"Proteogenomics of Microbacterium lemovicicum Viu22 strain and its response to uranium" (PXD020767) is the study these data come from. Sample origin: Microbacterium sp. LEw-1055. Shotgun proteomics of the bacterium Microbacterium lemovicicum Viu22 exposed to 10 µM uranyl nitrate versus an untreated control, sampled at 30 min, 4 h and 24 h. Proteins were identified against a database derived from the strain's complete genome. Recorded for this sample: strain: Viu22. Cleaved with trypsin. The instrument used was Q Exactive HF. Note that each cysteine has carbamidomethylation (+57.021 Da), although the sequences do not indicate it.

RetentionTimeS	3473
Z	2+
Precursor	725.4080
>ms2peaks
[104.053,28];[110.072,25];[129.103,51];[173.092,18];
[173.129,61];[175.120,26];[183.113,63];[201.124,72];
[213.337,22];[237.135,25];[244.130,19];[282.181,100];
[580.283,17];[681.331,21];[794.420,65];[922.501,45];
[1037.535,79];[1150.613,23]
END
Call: VTVLDKLTYAGNR, probability 0.99
PTMs: none
Molecular formula: C64H108N18O20
Theoretical neutral mass: 1448.7987 Da
Mass error: +1.9 ppm
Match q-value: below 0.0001
Measured neutral mass: 1448.801 Da
Residues whose order the peaks leave open: V1-T2, Y9-N12
Peak assignments: a(2) = 173.129 | y(1) = 175.120 | b(2)-H2O = 183.113 | b(2) = 201.124 | internal DK = 244.130 | b(3)-H2O = 282.181 | y(5) = 580.283 | y(6) = 681.331 | y(7) = 794.420 | y(8) = 922.501 | y(9) = 1037.535 | y(10) = 1150.613